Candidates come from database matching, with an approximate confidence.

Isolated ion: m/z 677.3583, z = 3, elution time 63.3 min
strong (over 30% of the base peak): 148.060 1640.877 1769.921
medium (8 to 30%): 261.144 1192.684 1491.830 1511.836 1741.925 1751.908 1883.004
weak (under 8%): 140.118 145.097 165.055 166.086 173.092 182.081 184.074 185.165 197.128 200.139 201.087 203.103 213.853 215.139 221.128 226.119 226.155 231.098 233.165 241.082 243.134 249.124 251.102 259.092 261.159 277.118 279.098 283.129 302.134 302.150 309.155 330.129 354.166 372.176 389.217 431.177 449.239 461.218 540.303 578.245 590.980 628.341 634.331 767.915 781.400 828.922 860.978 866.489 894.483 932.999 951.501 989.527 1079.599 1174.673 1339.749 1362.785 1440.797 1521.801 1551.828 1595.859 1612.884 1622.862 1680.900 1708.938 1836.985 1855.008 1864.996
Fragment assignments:
y1 +E	148.060
y2 +L	261.144
b2 +YD	279.098
b5 +AKR	634.331
b6 +F	781.400
b7 +I	894.483
b8 +G	951.501
b9 +K	1079.599
b9²⁺	540.303
b10 +I	1192.684
b11 +F	1339.749
b12 +T	1440.797
b13 +A	1511.836
b14 +E	1640.877
b15 +E	1769.921
b16 +L	1883.004
y2-H2O	243.134
y3-H2O	372.176
y13-H2O²⁺	767.915
b5-NH3²⁺	309.155
b10-H2O	1174.673
b14-H2O	1622.862
b15-H2O	1751.908
b16-H2O	1864.996
b16-H2O²⁺	932.999
a2	251.102
a7	866.489
a14	1612.884
a15	1741.925
a16	1855.008
TA-CO internal	145.097
TA internal	173.092
AK internal	200.139
AE internal	201.087
FT-CO internal	221.128
EE-CO internal	231.098
FI-CO internal	233.165
EE-H2O internal	241.082
FT internal	249.124
EE internal	259.092
FI internal	261.159
TAE internal	302.134
AEE internal	330.129
TAEE internal	431.177
Proposed peptide: YDAKRFIGKIFTAEELE (confidence 99%)
Elemental formula: C94H144N22O28; Intensity explained: 81%; Backbone bonds with an ion: 13 of 16; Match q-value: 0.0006; Protein's organism: Homo sapiens; Measured neutral mass: 2029.053 Da; Order taken from the database: Y1-D2, A3-R5

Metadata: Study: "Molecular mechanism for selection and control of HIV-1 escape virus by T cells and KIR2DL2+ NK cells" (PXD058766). Species in the dataset: Homo sapiens and Human immunodeficiency virus 1. Recorded for this sample: strain: CD4.221-C*12:02; material: B lymphoblastoid cells; treatment: HIV-1 NL4-3 PolV472A infection; genotype: virus Pol V472A mutant; time: 3 days post infection; extract: HLA class I peptides (W6/32 immunoprecipitation); fraction: even fraction pool. Measurement was carried out with no protease digestion. Recorded on Q Exactive HF.